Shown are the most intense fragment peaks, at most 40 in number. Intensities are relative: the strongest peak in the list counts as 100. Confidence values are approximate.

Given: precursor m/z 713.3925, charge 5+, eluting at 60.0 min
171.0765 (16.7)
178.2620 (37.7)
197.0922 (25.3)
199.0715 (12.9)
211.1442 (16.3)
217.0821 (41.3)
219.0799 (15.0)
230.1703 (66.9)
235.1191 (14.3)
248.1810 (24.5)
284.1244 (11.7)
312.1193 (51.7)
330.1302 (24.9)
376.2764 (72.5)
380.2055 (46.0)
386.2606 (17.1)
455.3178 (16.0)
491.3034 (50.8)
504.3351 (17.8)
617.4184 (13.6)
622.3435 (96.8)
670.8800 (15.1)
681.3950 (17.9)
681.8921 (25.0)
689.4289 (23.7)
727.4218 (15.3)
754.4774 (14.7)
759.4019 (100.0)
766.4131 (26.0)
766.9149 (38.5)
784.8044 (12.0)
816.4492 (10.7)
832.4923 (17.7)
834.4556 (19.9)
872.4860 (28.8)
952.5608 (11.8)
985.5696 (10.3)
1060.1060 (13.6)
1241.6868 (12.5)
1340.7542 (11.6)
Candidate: (+42.01)-ATDMSQGELVHPK(+229.16)PHPLIVGAQLIHMDK(+229.16)
ID confidence: 0.90
Other possibilities: none
PTMs: acetylation on the N-terminus, a TMT 6/10/11-plex tag on K13 and a TMT 6/10/11-plex tag on K28; Formula: C153[13C]8H262N40[15N]2O44S2; Theoretical neutral mass: 3561.9206 Da; Precursor mass error: +1.6 ppm; Explained intensity: 72%; Backbone bonds with an ion: 12 of 27; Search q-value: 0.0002; Protein match: Heterochromatin protein 1-binding protein 3 (Hp1bp3, G3I486); Protein positions: 2-29
Annotation:
y4	759.4019
y3	622.3435
y1	376.2764
intact tag	230.1703
b3-18	312.1193
y2	491.3034
y4^2	380.2055
internal TD	217.0821
y5	872.4860
b2-18	197.0922
b3	330.1302
internal HPK(+229.16)P	689.4289
y13^2	832.4923
internal PL	211.1442
internal PK(+229.16)	455.3178
y11^2	727.4218
y10^2	670.8800
internal MS	219.0799
internal HP	235.1191
internal TD-18	199.0715
y9	1241.6868
y17^3	784.8044
y10	1340.7542
y6	985.5696

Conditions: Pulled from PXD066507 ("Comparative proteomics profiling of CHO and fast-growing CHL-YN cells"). Source organism: Cricetulus griseus. The sample: tmt channels: CHO-K1-IgG cells, CHL-YN-IgG cells, lung tissue (triplicates); fraction: 12. The peptides come from proteins digested with trypsin. Acquisition: HCD on Orbitrap Fusion Lumos.